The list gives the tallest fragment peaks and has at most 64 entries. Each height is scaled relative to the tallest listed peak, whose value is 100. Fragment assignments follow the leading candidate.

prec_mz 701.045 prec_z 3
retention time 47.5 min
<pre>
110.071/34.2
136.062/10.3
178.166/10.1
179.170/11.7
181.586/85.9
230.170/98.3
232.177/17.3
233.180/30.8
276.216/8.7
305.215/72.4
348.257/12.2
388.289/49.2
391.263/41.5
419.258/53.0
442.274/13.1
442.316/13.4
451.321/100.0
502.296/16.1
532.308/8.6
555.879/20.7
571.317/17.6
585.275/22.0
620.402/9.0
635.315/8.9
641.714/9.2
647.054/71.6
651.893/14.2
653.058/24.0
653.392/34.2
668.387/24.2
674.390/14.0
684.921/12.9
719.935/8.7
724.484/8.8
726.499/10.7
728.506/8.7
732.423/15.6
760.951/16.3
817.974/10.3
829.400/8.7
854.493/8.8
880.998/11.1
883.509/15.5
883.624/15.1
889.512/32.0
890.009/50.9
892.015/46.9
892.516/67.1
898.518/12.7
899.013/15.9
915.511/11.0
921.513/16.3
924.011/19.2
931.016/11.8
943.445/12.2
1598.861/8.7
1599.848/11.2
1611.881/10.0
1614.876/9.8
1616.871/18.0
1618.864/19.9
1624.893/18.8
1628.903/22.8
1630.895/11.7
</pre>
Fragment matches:
| m/z | ion |
|---|---|
| 305.215 | whole tag |
| 391.263 | a1 |
| 419.258 | b1 |
| 442.316 | y2++ |
| 451.321 | y1 |
| 502.296 | b2-CH4SO |
| 555.879 | y4++ |
| 620.402 | y5++ |
| 635.315 | b3-H3PO4 |
| 668.387 | prec-H3PO4+++ |
| 684.921 | y6++ |
| 883.624 | y2 |
| 1618.864 | y8-CH4SO |
Top hit: [TMTpro]-NM[Oxidation]S[Phospho]EENIK[TMTpro]K[TMTpro]
Posterior probability: 99%
Runners-up: -
Elemental formula: C68[13C]21H153N16[15N]6O30PS
Bond coverage: 6 of 8
Precursor neutral mass: 2100.113 Da
Order not shown by the fragments: M2-S3, N6-I7

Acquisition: This sample is of Plasmodium falciparum 3D7 origin. Experimental condition: strain: 3D7; material: schizonts; treatment: compound 2 for 2 h then washout for 15 min; extract: phosphopeptides (SMOAC TiO2 and Fe-NTA), high pH reversed-phase fraction; tmt mix: PKG-GFP control, pkg T695A and pkg T695E lines (rapamycin treated), 3 biological x 2 technical replicates; fraction: 4. Proteolytic enzyme: trypsin. Which instrument and fragmentation? Orbitrap Eclipse and HCD.